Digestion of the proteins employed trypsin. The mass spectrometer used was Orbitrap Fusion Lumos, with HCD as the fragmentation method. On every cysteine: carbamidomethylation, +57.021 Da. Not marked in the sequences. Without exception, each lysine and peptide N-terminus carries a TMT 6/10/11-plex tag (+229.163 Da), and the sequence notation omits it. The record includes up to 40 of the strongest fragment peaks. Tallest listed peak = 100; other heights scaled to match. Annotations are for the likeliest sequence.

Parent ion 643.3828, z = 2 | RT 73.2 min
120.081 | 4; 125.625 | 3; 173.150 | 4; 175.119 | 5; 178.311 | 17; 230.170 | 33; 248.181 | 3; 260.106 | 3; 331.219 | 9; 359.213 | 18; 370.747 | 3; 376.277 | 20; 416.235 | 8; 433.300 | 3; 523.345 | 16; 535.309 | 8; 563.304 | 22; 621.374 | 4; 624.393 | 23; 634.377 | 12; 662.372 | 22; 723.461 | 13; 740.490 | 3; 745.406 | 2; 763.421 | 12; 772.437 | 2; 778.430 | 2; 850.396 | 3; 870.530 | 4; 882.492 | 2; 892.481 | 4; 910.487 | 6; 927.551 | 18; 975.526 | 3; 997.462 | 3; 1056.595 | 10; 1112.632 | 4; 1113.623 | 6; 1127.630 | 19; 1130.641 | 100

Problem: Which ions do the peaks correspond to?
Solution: 120.081 -> immonium F, 230.170 -> tag ion, 331.219 -> a1, 359.213 -> b1, 376.277 -> y1, 416.235 -> b2, 523.345 -> y2, 535.309 -> a3, 563.304 -> b3, 624.393 -> y3, 634.377 -> prec-H2O^2, 662.372 -> b4, 723.461 -> y4, 745.406 -> b5-H2O, 763.421 -> b5, 870.530 -> y5, 882.492 -> a6, 892.481 -> b6-H2O, 910.487 -> b6, 927.551 -> y6

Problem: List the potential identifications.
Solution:
1. EGFVTFK - 99%

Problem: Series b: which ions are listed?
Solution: b1, b2, b3, b4, b5 and b6.